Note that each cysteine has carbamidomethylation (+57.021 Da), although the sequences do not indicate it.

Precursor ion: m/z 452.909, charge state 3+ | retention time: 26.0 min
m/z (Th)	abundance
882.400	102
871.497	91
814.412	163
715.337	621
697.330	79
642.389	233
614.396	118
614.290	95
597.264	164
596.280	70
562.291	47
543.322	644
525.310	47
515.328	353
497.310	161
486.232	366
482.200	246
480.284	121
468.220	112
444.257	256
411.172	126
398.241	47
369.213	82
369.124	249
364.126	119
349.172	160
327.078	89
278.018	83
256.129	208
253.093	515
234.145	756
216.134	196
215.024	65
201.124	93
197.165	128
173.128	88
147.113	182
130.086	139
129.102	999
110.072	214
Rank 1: RLSSVVTQHDSK
Probability correct: 90%
Could also be: none in contention
Modified residues: none
Elemental formula: C56H97N19O20
Monoisotopic mass: 1355.7157 Da
Source protein: Tyrosine--tRNA ligase, cytoplasmic (YARS1, P54577)
Organism: Homo sapiens
Observed mass: 1355.705 Da
Identified fragments: 129.10: y1-H2O | 234.15: y2 | 543.32: b5 | 715.34: y6 | 253.09: internal HD | 486.23: y4 | 515.33: a5 | 444.26: b4 | 482.20: internal TQHD | 642.39: b6 | 110.07: imm H | 216.13: y2-H2O | 147.11: y1 | 597.26: y5-NH3 | 814.41: y7 | 349.17: y3 | 130.09: y1-NH3 | 614.40: a6 | 468.22: y4-H2O | 614.29: y5 | 201.12: internal LS | 871.50: b8 | 173.13: internal LS-CO | 697.33: y6-H2O | 596.28: y5-H2O | 525.31: b5-H2O | 562.29: b10++

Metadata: The sample originates from Homo sapiens. Method used for fragmentation: HCD.